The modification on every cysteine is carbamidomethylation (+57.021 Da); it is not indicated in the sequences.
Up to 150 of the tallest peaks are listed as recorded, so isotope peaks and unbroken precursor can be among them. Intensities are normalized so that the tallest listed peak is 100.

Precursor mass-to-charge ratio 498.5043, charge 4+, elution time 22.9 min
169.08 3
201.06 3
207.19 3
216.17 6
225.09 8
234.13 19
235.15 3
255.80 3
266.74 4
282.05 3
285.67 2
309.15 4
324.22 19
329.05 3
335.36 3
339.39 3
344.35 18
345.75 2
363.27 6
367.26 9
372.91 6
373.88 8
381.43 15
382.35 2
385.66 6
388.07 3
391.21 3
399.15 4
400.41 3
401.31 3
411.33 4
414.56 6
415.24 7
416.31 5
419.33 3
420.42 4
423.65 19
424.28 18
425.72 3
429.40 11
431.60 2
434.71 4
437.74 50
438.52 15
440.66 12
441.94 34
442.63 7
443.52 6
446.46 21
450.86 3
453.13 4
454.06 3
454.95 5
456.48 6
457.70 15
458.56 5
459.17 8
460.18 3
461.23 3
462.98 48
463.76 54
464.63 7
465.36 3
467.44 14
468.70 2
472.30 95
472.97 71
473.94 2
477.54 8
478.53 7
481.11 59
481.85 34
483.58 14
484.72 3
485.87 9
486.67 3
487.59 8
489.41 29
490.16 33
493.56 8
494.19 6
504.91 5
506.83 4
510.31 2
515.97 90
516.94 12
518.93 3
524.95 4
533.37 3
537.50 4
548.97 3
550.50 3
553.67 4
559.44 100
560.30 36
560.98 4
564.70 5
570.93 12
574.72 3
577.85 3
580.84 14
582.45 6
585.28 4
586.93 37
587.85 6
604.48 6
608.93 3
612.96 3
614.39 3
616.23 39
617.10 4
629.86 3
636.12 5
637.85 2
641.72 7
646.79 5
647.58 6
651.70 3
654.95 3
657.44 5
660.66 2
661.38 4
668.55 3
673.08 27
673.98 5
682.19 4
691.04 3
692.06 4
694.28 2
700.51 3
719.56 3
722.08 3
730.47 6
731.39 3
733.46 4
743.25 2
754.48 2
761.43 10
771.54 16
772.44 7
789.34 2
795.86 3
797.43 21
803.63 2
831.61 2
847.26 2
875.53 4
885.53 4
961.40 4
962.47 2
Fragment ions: 234.13 [y2] | 282.05 [b3] | 324.22 [b6 2+] | 344.35 [y9 3+] | 363.27 [y3] | 367.26 [y6 2+ or y10-H2O 3+] | 381.43 [b7 2+] | 423.65 [y7 2+] | 437.74 [b8 2+] | 467.44 [y8 2+] | 472.30 [b9-H2O 2+] | 481.11 [b9 2+] | 515.97 [y9 2+] | 559.44 [y10 2+] | 570.93 [y15 3+] | 586.93 [b16 3+] | 673.08 [y12 2+] | 761.43 [b7] | 961.40 [b9] | 962.47 [b9 isotope]
Matches:
1) SGHHIDNLSPSIVRDESK | near certain
Mods: none
Molecular formula: C83H135N27O30
Order taken from the database: S1-H3, H4-D6, I12-D15, S17-K18

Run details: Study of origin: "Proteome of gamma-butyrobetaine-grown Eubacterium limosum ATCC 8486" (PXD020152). The sample derives from Eubacterium limosum. Conditions of this sample: strain: ATCC 8486; genome: CP019962.1; material: cells; treatment: gamma-butyrobetaine as growth substrate; dose: 50 mM; medium: defined anaerobic low salt medium. The digestion used trypsin. The spectra were recorded on Orbitrap Fusion. Low-resolution MS/MS; allow 0.5 m/z on fragment masses.